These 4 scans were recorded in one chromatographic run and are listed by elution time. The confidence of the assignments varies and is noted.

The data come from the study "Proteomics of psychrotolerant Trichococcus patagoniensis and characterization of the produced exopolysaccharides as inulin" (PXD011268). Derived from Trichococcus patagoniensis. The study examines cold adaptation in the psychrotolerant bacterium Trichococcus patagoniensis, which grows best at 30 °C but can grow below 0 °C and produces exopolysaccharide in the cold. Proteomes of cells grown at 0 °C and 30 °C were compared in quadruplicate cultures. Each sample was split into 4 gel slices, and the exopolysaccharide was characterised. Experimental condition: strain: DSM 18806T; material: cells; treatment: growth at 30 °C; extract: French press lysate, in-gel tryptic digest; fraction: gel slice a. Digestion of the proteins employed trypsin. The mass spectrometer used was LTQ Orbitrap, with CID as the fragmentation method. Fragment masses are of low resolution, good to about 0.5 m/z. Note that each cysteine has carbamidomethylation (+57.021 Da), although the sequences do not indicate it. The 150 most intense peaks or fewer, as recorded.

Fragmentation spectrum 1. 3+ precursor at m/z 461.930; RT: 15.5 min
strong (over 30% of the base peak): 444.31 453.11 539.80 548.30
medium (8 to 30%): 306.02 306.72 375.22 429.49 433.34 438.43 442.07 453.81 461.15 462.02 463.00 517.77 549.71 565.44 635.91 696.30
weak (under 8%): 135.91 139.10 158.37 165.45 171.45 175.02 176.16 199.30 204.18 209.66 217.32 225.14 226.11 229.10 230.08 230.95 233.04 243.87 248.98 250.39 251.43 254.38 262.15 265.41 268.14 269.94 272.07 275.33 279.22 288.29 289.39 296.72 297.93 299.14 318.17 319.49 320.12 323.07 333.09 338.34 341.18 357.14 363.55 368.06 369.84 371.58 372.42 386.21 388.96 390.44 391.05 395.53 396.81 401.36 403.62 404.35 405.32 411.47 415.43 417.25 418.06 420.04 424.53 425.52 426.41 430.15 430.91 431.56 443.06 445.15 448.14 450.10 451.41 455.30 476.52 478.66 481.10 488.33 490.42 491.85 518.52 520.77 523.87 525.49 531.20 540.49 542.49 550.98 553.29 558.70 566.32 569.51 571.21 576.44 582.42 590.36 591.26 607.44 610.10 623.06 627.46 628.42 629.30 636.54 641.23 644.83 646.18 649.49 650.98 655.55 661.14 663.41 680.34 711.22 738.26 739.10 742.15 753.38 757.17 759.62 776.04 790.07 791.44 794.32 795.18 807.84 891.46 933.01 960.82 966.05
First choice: LGIKQPTKPDMR - 0.70; else another sequence or form - 0.30
Identified fragments: 539.80 is b(10)++; 306.02 is y(2); 635.91 is y(11)++; 175.02 is y(1); 646.18 is y(5); 738.26 is b(7)

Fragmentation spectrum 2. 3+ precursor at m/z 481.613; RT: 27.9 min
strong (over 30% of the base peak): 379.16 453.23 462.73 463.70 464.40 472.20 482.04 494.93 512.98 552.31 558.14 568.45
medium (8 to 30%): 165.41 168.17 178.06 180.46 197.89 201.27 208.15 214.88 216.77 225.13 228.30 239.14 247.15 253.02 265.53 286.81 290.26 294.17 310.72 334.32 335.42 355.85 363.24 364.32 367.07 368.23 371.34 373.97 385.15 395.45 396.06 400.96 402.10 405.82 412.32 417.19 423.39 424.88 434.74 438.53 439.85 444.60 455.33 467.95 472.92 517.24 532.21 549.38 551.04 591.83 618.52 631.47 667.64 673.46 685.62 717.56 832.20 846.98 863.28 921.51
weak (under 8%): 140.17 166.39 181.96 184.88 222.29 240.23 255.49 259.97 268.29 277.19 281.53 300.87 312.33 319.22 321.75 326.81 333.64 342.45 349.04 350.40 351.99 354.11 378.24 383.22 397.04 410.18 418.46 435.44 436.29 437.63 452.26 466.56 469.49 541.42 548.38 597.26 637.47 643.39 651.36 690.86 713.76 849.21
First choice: unidentified

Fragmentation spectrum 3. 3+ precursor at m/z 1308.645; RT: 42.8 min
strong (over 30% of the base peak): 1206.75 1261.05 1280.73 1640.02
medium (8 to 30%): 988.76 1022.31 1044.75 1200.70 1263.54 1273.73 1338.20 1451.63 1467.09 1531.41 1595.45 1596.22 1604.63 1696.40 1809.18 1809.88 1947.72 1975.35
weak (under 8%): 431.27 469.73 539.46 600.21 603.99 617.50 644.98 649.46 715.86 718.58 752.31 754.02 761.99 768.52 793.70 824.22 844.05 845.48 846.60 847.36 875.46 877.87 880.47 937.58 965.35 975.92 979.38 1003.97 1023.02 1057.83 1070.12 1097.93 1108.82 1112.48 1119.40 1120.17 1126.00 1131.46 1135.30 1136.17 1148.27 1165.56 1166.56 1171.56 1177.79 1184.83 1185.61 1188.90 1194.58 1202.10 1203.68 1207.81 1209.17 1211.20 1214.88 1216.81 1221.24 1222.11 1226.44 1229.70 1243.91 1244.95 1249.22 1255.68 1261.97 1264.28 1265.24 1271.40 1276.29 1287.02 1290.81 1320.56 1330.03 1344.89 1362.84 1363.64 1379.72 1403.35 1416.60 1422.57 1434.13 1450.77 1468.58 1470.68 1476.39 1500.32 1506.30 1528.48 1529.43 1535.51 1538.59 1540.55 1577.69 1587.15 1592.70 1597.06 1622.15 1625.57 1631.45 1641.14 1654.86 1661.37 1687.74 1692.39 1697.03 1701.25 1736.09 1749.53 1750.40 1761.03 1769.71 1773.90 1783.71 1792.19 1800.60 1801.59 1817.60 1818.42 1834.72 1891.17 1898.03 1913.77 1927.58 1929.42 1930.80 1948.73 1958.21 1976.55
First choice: unidentified

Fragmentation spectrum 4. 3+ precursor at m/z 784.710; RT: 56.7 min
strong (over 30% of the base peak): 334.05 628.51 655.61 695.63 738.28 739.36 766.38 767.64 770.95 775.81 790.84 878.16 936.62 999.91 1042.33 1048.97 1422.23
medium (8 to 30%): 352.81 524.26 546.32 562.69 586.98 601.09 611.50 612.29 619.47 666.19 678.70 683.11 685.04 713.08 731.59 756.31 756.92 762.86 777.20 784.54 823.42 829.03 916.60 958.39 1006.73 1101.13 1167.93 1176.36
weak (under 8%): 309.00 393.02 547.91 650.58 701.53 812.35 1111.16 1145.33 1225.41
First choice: no reliable match